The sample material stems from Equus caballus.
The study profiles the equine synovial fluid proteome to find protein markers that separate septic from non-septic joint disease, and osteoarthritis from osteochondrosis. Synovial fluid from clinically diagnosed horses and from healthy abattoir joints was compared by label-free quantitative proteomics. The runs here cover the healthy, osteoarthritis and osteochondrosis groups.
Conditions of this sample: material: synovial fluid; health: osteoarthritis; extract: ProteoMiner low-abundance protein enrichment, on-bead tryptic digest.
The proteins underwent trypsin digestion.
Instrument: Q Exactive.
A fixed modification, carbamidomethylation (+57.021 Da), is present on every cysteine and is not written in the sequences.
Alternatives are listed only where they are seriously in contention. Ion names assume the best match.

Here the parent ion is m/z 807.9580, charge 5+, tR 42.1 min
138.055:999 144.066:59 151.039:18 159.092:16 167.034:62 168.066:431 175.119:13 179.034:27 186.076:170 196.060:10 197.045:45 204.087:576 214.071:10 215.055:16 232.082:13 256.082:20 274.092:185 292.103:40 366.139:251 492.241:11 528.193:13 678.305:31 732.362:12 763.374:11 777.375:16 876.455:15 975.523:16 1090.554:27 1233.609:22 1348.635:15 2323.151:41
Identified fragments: -
ID: unknown
Measured neutral mass: 4034.754 Da